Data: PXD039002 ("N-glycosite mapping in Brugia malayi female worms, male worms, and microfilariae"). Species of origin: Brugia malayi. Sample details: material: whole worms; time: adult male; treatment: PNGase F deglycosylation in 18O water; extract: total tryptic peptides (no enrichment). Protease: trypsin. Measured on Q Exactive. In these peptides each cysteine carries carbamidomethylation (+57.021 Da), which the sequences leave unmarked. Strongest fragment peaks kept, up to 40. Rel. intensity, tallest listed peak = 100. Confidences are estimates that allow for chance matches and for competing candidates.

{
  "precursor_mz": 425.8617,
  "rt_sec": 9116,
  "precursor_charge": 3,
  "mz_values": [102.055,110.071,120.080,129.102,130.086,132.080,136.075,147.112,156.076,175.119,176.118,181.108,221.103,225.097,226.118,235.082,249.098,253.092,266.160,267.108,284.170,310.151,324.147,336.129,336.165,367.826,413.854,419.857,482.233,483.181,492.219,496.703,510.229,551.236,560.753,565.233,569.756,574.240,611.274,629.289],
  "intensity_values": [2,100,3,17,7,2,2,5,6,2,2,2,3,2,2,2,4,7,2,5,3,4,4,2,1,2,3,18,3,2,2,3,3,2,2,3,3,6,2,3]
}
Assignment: HDKEHSEEHK
Estimated confidence: almost certain, 99%
Calculated mass: 1274.5640 Da; Precursor error: -0.6 ppm; Matched intensity: 82%; Backbone bonds with an ion: 6 of 9; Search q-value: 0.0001; Species: Brugia malayi; Order not fixed by the main ion series: K3-E4, S6-E8
Fragment assignments: {"immonium E": 102.055, "immonium H": 110.071, "y1-18": 129.102, "y1-17": 130.086, "y1": 147.112, "a2": 225.097, "b2-18": 235.082, "int. EH-18": 249.098, "b2": 253.092, "y2-18": 266.160, "int. EH": 267.108, "y2": 284.170, "b5^2": 324.147, "p-18^3": 419.857, "a4": 482.233, "int. EHSE": 483.181, "b4-18": 492.219, "b8^2": 496.703, "b4": 510.229, "y9-18^2": 560.753, "b9^2": 565.233, "y9^2": 569.756, "y5-18": 611.274, "y5": 629.289}